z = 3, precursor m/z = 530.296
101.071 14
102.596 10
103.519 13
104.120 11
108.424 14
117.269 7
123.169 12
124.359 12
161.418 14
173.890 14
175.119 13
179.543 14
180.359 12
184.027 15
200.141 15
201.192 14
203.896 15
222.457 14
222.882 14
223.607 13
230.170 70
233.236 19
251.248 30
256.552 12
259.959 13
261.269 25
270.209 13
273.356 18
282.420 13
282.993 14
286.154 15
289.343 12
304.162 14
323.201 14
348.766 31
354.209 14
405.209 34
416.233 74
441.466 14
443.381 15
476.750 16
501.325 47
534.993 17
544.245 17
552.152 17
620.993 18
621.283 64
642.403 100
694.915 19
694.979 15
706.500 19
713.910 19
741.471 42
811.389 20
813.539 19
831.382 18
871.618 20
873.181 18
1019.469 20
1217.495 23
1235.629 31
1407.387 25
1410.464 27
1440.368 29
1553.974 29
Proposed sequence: [+229.1629]-GELIVQVTDTER (0.99)
Modified residues: a TMT 6/10/11-plex tag on the N-terminus
Bonds covered: 7 of 11
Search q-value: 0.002
Protein: Rootletin (MGAL_10B030738, A0A8B6DTX0)
Position in protein: 918-929
Measured neutral mass: 1587.866 Da
Order taken from the database: G1-E2, Q6-V7, T8-D9
Ions assigned: 101.071 is imm(Q), 175.119 is y1, 230.170 is tag ion, 286.154 is y2-H2O, 304.162 is y2, 405.209 is y3, 416.233 is b2, 501.325 is a3, 621.283 is y5, 642.403 is b4, 741.471 is b5, 831.382 is y7-NH3

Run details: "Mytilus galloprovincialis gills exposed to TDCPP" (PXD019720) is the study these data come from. Taxonomy: Mytilus galloprovincialis. Conditions of this sample: run type: fraction series; material: gills; mixed conditions: control, solvent control (acetone) and TDCPP 10 µg/L at 7 and 28 days; extract: high pH reversed-phase peptide fraction; fraction: fraction 2. The sample was digested using trypsin. The instrument in this experiment was LTQ Orbitrap Elite.